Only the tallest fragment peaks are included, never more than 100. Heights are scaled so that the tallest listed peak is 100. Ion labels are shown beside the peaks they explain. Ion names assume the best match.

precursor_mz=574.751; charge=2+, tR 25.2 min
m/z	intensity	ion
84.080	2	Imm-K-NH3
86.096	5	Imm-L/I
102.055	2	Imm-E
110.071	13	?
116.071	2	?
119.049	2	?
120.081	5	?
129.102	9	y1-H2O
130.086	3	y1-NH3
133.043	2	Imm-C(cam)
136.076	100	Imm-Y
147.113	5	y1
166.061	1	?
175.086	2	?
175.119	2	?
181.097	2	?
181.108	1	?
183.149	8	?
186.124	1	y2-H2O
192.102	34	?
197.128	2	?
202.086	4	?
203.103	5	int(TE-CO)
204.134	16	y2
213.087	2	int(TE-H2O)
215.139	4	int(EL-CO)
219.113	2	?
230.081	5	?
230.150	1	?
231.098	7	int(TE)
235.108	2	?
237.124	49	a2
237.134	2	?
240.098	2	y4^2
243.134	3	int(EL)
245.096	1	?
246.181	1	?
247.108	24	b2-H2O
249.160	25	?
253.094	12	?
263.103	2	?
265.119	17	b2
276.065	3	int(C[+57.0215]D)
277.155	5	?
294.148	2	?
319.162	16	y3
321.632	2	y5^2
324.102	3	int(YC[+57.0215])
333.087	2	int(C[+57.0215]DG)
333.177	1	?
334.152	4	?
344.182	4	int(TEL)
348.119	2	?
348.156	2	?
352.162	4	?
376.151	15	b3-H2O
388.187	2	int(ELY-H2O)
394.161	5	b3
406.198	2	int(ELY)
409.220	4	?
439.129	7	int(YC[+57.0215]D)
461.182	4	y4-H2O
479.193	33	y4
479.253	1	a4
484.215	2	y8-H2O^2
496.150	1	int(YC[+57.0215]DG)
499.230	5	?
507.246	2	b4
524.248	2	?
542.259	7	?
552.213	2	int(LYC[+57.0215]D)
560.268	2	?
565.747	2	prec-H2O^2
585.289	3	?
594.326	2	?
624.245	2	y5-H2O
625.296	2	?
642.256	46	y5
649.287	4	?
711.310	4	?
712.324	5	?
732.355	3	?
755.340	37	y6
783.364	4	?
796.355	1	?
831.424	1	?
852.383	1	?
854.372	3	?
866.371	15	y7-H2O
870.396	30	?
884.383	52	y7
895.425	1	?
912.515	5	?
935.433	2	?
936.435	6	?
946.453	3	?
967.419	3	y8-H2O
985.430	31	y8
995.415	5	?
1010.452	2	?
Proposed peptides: {"YTELYC[+57.0215]DGK": "very high, 99%"}
Mods: carbamidomethylation on C6
Chemical formula: C50H73N11O18S
Matched intensity: 68%
Backbone bonds with an ion: 8 of 8
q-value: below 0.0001
Residues whose order the peaks leave open: none
Probable co-eluting peptide: YISASTDAYR, charge 2, m/z 573.77; its peaks: y1 175.12, b2 277.16, y3 409.22, y4 524.25, y5 625.30, y6 712.32, y7 783.36, y8 870.40

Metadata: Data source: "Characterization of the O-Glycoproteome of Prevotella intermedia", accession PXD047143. Organism: Prevotella intermedia ATCC 25611 = DSM 20706. Sample conditions: strain: ATCC 25611. Proteins were proteolysed with trypsin. The instrument was Orbitrap Fusion Lumos.